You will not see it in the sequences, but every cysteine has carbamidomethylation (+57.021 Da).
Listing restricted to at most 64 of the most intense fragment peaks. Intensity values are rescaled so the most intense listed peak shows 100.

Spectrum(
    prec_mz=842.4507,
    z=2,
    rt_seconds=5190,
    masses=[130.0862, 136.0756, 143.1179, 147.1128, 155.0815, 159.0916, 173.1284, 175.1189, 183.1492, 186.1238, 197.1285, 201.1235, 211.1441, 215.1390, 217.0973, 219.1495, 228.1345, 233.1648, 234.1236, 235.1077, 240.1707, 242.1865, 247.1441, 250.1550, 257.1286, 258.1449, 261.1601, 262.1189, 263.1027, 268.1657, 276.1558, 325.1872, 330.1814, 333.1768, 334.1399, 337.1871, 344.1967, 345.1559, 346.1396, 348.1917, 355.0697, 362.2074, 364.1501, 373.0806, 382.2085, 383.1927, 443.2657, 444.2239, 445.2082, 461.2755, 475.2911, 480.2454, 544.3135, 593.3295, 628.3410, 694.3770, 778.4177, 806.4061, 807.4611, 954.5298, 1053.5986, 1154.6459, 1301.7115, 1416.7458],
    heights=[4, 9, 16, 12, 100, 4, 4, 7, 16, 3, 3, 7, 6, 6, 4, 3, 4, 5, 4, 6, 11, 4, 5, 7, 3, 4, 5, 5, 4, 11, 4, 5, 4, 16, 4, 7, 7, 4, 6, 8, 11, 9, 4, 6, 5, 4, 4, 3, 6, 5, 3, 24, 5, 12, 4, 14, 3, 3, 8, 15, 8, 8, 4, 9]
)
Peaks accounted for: y1-NH3 (130.0862), y1 (147.1128), b2 (155.0815), int. TV-CO (173.1284), int. PI-CO (183.1492), int. LT-H2O (197.1285), int. TV (201.1235), int. PI (211.1441), int. LT (215.1390), int. VF-CO (219.1495), int. FL-CO (233.1648), int. N[Deamidated]F-CO (235.1077), a3 (240.1707), int. VF (247.1441), b3-H2O (250.1550), y2-H2O (258.1449), int. FL (261.1601), int. N[Deamidated]F (263.1027), b3 (268.1657), y2 (276.1558), int. FTV-H2O (330.1814), y3 (333.1768), int. FGE (334.1399), int. FLT-H2O (344.1967), int. N[Deamidated]FT-H2O (346.1396), int. FTV (348.1917), int. FLT (362.2074), int. N[Deamidated]FT (364.1501), b4 (383.1927), int. TVFL (461.2755), int. FLTL (475.2911), y4 (480.2454), y5 (593.3295), y6 (694.3770), y7 (807.4611), y8 (954.5298), y9 (1053.5986), y10 (1154.6459), y11 (1301.7115), y12 (1416.7458)
Match: GPIN[Deamidated]FTVFLTLFGEK [99%]
Monoisotopic mass: 1682.8920 Da; Error: -3.0 ppm; Explained intensity: 75%; Bonds covered: 13 of 14; Protein's organism: Homo sapiens; Neutral mass: 1682.887 Da; Residues the ladder does not order: G1-P2

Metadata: Sample organism: Homo sapiens. Experimental condition: clinical group: histologically normal; time: fetal; material: heart; extract: SDS-PAGE gel protein fractionation; method: gel fractionation, LTQ Orbitrap Velos; fraction: 22. Cleavage enzyme: trypsin. Fragmentation: HCD.